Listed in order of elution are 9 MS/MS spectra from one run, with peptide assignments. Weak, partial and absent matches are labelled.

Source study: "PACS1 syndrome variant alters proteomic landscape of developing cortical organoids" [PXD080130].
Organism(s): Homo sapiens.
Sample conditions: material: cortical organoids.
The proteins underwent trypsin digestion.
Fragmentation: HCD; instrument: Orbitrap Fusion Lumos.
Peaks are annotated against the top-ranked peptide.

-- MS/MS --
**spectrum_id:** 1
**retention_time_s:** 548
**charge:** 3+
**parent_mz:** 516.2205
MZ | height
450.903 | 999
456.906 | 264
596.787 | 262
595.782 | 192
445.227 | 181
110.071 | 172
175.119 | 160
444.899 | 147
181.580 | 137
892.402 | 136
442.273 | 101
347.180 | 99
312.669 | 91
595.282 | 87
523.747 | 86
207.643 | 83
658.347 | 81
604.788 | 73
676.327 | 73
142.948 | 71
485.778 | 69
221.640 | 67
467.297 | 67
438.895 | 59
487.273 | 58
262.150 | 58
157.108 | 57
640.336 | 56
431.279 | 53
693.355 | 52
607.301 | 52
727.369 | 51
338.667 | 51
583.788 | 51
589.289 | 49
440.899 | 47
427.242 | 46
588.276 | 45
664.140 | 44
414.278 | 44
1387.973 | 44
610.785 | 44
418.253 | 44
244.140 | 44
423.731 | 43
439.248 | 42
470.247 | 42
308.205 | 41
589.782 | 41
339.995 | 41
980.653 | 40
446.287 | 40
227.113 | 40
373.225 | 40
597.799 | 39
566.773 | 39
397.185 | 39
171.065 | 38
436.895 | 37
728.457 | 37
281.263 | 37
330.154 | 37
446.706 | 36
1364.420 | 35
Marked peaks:
mz,ion
110.071,Imm-H
157.108,y1-H2O
175.119,y1
221.640,b1++
244.140,y2-H2O
262.150,y2
312.669,y5-H3PO4++
414.278,a1
418.253,y3
442.273,b1
487.273,y4-H3PO4
640.336,b3-H2O
658.347,b3
727.369,b4-H3PO4
Hits:
#1 (tmtpro)-HSES(ph)HS(ph)RSR [0.80]
#2 (tmtpro)-HS(ph)ESHS(ph)RSR [0.10]
#3 (tmtpro)-HSES(ph)HSRS(ph)R [0.05]
The site of the modification is ambiguous.
Precursor neutral mass: 1545.640 Da

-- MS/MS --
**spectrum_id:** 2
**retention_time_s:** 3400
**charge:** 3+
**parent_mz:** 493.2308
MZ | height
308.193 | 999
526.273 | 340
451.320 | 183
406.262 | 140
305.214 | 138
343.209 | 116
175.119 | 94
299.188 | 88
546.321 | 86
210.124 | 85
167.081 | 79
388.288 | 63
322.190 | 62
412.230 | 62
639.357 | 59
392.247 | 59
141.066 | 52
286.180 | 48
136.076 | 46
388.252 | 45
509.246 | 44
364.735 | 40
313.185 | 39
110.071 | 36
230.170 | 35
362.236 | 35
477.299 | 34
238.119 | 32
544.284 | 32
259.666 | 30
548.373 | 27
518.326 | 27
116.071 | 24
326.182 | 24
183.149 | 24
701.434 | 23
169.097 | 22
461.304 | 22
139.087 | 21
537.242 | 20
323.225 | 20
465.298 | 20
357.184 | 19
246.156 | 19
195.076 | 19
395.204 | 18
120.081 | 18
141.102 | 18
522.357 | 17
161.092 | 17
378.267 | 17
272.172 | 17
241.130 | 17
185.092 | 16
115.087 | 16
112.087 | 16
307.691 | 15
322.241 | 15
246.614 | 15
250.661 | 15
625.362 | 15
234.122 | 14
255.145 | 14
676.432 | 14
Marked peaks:
mz,ion
112.087,Imm-R-NH3
175.119,y1
246.156,y2
305.214,whole tag
326.182,y3-NH3
343.209,y3
378.267,a1
406.262,b1
412.230,y4-H3PO4
477.299,b2
526.273,y5-H3PO4
546.321,b3-H3PO4
639.357,y6-H3PO4
Hits:
#1 (tmtpro)-TAS(ph)PINS(ph)PAR [0.99]
Modified residues: a TMTpro tag on the N-terminus, phosphorylation on S3 and phosphorylation on S7; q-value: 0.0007; Precursor neutral mass: 1476.671 Da

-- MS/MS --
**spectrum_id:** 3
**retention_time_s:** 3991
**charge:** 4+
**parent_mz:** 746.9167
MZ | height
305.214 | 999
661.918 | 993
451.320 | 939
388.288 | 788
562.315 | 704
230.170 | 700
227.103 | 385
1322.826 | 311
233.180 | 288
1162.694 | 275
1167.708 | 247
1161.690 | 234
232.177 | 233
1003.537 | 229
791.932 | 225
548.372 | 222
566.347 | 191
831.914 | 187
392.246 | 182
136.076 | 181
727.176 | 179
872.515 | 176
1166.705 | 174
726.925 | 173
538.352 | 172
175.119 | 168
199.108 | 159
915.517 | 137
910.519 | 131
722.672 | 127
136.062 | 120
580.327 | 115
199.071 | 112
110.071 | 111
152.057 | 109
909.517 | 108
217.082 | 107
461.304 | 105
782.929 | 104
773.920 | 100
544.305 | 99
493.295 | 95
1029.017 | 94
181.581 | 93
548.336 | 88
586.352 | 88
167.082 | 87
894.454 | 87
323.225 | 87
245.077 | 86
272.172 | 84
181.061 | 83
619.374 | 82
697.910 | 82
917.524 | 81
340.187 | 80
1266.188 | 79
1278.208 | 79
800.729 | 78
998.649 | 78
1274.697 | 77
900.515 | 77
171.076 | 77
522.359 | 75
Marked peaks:
mz,ion
305.214,whole tag
392.246,b1
451.320,y1
493.295,b2
548.336,y2-H2O
562.315,b3-H2O
566.347,y2
580.327,b3
619.374,K(tmtpro)AD internal
661.918,y7++
782.929,b10-H3PO4++
831.914,b10++
872.515,PGAVK(tmtpro)D internal
998.649,y3
1322.826,y7
Hits:
#1 (tmtpro)-STSPAS(ph)EK(tmtpro)ADPGAVK(tmtpro)DK(tmtpro) [0.55]
#2 (tmtpro)-STS(ph)PASEK(tmtpro)ADPGAVK(tmtpro)DK(tmtpro) [0.35]
The site of the modification is ambiguous.
Precursor neutral mass: 2983.638 Da

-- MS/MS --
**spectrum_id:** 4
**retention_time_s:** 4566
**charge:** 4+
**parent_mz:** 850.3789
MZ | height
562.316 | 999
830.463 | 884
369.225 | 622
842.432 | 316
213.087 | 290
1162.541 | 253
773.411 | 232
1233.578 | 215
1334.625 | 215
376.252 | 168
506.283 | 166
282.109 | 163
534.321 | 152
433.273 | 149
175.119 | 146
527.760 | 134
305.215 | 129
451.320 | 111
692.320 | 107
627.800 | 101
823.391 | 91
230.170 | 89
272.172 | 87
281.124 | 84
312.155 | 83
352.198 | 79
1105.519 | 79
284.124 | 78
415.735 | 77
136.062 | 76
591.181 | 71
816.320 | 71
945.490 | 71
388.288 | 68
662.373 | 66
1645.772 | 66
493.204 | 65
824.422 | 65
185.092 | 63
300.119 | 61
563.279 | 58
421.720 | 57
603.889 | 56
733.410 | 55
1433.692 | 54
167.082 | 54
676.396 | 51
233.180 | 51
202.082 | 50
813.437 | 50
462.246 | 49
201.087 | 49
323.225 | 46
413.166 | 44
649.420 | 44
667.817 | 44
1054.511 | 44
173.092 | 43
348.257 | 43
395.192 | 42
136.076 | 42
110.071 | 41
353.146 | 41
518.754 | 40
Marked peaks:
mz,ion
110.071,Imm-H
167.082,SP-H2O internal
173.092,TA internal
175.119,y1
185.092,SP internal
201.087,AE internal
202.082,NS internal
213.087,PD internal
272.172,y2
282.109,SPD-H2O internal
284.124,GEP internal
300.119,SPD internal
305.215,whole tag
312.155,PDV internal
348.257,a1
352.198,y3-NH3
369.225,y3
376.252,b1
413.166,PDAE internal
415.735,y8++
433.273,b2
462.246,PAGVH internal
506.283,y4
534.321,a3
562.316,b3
591.181,PNS(ph)PD internal
662.373,y6
667.817,y13++
733.410,y7
773.411,b5
813.437,y8-NH3
823.391,y16++
830.463,y8
842.432,b6-H3PO4
945.490,y9
1054.511,b8-H3PO4
1105.519,y10
1162.541,y11
1233.578,y12
1334.625,y13
1433.692,y14
1645.772,y16
Hits:
#1 (tmtpro)-AGEPNS(ph)PDAEEANSPDVTAGC(cam)DPAGVHPPR [0.99]
Modified residues: a TMTpro tag on the N-terminus, phosphorylation on S6 and carbamidomethylation on C21; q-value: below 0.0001; Precursor neutral mass: 3397.486 Da

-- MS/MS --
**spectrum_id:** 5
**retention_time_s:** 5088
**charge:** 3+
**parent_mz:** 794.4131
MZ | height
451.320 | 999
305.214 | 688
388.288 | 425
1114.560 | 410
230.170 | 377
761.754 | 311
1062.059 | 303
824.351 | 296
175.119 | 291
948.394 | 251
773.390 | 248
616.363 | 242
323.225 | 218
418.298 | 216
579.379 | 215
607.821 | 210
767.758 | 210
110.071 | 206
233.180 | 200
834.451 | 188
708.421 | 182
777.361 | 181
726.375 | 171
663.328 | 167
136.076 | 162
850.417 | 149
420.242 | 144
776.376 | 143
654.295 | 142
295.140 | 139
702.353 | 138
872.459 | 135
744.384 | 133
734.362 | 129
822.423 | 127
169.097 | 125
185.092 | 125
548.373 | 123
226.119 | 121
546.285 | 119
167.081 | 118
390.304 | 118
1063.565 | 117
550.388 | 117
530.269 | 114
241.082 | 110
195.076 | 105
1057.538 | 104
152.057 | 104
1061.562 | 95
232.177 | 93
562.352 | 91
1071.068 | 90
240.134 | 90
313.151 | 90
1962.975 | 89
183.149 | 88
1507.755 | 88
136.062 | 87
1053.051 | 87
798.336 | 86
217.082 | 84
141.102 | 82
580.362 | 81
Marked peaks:
mz,ion
136.076,Imm-Y
305.214,whole tag
390.304,a1
418.298,b1
451.320,y1
562.352,y2-NH3
579.379,y2
607.821,b8-H3PO4++
616.363,b3-H3PO4
708.421,y3
761.754,precursor-H3PO4+++
834.451,y11++
Hits:
#1 (tmtpro)-IES(ph)PERTDVYVEQK(tmtpro) [0.90]
Modified residues: a TMTpro tag on the N-terminus, phosphorylation on S3 and a TMTpro tag on K14; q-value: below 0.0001; Precursor neutral mass: 2380.217 Da

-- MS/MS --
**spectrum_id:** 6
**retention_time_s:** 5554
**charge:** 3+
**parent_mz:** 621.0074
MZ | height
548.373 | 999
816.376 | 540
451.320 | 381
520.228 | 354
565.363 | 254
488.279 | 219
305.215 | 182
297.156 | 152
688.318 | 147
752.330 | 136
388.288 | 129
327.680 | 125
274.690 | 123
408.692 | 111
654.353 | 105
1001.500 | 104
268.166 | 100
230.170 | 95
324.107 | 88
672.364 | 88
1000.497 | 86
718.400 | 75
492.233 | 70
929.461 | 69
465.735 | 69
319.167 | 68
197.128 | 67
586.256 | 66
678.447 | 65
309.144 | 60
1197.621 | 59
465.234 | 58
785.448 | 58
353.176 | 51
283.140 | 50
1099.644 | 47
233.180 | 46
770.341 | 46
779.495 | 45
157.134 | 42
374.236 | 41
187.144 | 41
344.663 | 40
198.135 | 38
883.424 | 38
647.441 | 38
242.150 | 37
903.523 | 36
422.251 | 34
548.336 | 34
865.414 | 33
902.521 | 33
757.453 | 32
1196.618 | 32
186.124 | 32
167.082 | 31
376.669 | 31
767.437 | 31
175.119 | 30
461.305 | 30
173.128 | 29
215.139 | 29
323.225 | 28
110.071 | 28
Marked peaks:
mz,ion
305.215,whole tag
451.320,y1
488.279,b2-H3PO4
548.336,y2-NH3
565.363,y2
586.256,b2
672.364,b4-H3PO4
678.447,y3
752.330,b4-H2O
770.341,b4
779.495,y4
785.448,b5-H3PO4
865.414,b5-H2O
883.424,b5
Hits:
#1 (tmtpro)-S(ph)NPSIQATLNK(tmtpro) [0.99]
Modified residues: a TMTpro tag on the N-terminus, phosphorylation on S1 and a TMTpro tag on K11; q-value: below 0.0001; Precursor neutral mass: 1860.000 Da

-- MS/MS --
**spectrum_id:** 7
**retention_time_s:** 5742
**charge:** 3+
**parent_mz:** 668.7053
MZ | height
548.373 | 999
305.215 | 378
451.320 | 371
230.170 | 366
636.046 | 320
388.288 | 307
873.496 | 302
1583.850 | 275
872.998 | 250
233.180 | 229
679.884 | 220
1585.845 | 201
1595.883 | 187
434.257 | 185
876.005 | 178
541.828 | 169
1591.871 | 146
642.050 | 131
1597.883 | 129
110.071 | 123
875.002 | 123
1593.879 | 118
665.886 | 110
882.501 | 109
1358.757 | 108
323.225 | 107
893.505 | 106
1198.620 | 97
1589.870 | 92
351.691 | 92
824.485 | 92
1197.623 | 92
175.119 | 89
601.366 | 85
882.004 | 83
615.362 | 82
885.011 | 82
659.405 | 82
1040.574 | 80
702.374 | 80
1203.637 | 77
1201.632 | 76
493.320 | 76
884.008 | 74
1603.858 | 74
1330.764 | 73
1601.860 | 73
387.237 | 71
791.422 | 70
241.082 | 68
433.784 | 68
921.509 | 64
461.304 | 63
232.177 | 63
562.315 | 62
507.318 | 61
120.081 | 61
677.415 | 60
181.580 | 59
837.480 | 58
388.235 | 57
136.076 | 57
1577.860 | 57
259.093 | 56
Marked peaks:
mz,ion
120.081,Imm-F
305.215,whole tag
433.784,b2++
434.257,b1
451.320,y1
507.318,b3++
541.828,b4-H3PO4++
548.373,y2
615.362,b5-H3PO4++
636.046,precursor-H3PO4+++
659.405,y3-H2O
677.415,y3
679.884,b6-H3PO4++
824.485,y4
893.505,y5-H3PO4
1040.574,y6-H3PO4
1358.757,b6-H3PO4
Hits:
#1 (tmtpro)-EK(tmtpro)FS(ph)FEPK(tmtpro) [0.99]
Modified residues: a TMTpro tag on the N-terminus, a TMTpro tag on K2, phosphorylation on S4 and a TMTpro tag on K8; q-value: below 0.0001; Precursor neutral mass: 2003.094 Da

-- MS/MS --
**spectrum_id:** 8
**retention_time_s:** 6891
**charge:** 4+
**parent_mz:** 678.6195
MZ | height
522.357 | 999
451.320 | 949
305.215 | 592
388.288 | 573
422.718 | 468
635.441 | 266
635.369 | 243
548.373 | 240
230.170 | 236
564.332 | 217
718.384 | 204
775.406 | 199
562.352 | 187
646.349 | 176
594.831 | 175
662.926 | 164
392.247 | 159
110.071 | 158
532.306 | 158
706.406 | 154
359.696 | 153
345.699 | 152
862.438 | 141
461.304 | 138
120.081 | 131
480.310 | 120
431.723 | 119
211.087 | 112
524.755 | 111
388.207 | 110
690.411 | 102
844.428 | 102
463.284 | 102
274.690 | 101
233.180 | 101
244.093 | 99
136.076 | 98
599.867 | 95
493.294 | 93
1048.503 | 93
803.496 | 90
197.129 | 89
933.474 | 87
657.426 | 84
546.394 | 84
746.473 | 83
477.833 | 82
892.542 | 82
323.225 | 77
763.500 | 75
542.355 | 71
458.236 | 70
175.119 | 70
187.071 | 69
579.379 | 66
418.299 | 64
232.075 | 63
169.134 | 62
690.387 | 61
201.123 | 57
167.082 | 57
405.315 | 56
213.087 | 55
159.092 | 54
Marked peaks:
mz,ion
159.092,Imm-W
305.215,whole tag
392.247,b1
451.320,y1
463.284,b2
522.357,y2
532.306,b3-H3PO4
635.441,y3
662.926,y6++
690.411,K(tmtpro)EQ internal
718.384,b4-H3PO4
746.473,y4-NH3
763.500,y4
775.406,b5-H3PO4
803.496,QLK(tmtpro)E internal
862.438,b6-H3PO4
892.542,y5
933.474,b7-H3PO4
1048.503,b8-H3PO4
Hits:
#1 (tmtpro)-SAS(ph)WGSADQLK(tmtpro)EQIAK(tmtpro) [0.99]
Modified residues: a TMTpro tag on the N-terminus, phosphorylation on S3, a TMTpro tag on K11 and a TMTpro tag on K16; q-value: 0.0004; Precursor neutral mass: 2710.449 Da

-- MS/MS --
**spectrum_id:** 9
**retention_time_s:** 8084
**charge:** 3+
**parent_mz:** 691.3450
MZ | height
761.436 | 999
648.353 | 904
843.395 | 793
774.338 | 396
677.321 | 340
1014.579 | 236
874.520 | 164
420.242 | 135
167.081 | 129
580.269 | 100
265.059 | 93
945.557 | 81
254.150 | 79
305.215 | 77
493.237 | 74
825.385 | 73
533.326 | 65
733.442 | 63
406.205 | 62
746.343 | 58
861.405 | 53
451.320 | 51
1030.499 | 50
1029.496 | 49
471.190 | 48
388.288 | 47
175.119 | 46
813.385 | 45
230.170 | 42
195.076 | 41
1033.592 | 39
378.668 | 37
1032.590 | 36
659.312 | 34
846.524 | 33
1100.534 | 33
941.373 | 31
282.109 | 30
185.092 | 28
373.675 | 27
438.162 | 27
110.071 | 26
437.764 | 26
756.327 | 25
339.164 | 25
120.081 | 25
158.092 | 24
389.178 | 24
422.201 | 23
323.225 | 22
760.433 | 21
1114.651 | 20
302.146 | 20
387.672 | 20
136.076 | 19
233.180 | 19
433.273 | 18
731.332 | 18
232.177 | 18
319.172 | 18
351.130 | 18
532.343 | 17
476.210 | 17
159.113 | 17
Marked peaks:
mz,ion
158.092,y1-NH3
167.081,PS-H2O internal
175.119,y1
185.092,PS internal
265.059,PS(ph) internal
302.146,y3-NH3
305.215,whole tag
319.172,y3
339.164,y7++
373.675,y8-H3PO4++
389.178,y4-NH3
406.205,y4
420.242,b1
422.201,y9-H3PO4++
471.190,y9++
476.210,y5-NH3
493.237,y5
533.326,b2
580.269,y6
648.353,b3
659.312,y7-H2O
677.321,y7
733.442,a4
746.343,y8-H3PO4
761.436,b4
843.395,y9-H3PO4
846.524,a5
874.520,b5
941.373,y9
945.557,b6
1014.579,b7-H2O
1029.496,y11-H3PO4
1030.499,y11-H3PO4 13C
1032.590,b7
1033.592,b7 13C
1100.534,y12-H3PO4
Hits:
#1 (tmtpro)-DLDLLASVPS(ph)PSSSGSR [0.99]
Modified residues: a TMTpro tag on the N-terminus and phosphorylation on S10; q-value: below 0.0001; Precursor neutral mass: 2071.013 Da